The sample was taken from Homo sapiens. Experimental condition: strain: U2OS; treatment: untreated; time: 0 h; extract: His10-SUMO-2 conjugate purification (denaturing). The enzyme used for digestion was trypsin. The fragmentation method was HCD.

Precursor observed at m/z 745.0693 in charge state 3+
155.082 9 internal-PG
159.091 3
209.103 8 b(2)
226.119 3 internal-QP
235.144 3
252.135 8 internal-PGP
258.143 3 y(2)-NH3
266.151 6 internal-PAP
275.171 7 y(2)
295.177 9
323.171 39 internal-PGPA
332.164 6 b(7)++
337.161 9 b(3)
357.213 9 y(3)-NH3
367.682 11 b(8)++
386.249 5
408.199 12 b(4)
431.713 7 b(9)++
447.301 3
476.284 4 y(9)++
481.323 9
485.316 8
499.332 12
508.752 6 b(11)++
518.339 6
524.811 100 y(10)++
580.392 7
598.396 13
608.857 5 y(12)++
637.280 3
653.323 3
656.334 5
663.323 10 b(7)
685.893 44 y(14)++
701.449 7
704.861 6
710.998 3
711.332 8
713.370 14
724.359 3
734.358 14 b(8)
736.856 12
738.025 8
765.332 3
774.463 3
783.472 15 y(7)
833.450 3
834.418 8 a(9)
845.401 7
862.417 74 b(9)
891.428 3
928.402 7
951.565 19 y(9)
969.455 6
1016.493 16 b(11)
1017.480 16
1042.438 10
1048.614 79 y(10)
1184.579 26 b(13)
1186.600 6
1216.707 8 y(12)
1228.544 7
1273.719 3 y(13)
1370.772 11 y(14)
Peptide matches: {"AHQAPSAAQPGPAPPAPAQLVQK selected as M+1": "90%"}
Modified residues: none
Elemental formula: C99H158N30O29
Calculated mass: 2231.1811 Da
Matched intensity: 72%
Bond coverage: 12 of 22
Order taken from the database: A1-H2, P5-A7, P12-A13, P15-A16, P17-V21, Q22-K23